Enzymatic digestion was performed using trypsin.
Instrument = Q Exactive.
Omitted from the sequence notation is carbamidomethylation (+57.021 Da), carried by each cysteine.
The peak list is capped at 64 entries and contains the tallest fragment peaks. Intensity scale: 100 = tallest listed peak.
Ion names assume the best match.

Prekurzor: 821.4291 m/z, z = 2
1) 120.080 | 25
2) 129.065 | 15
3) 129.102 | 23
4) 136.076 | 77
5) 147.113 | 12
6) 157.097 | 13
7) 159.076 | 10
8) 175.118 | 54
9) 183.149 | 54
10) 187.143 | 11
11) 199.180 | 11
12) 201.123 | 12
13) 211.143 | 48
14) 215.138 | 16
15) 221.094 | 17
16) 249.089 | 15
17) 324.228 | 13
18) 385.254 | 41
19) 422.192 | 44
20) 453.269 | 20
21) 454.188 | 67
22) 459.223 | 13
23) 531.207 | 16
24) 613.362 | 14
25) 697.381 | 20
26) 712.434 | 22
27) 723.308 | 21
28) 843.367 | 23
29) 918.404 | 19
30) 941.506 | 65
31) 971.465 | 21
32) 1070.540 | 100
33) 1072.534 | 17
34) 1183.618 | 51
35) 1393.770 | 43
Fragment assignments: 175.118 -> y1+ +R, 385.254 -> y3+ +PL, 613.362 -> y5+ +VE, 712.434 -> y6+ +V, 941.506 -> y9+ +GGD, 1070.540 -> y10+ +E, 1183.618 -> y11+ +I, 1393.770 -> y13+ +PL, 697.381 -> y13++, 249.089 -> b2+ +M[+15.9949]T, 459.223 -> b4+ +PL, 221.094 -> a2+, 183.149 -> int(PL-CO), 211.143 -> int(PL), 324.228 -> int(PLI), 453.269 -> int(PLIE)
Top candidate: M[+15.9949]TPLIEGGDVVEPLR 99%
Formula: C71H120N18O24S | Calculated mass: 1640.8444 Da | Intensity explained: 57% | Bonds covered: 8 of 14 | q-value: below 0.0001 | Neutral mass: 1640.844 Da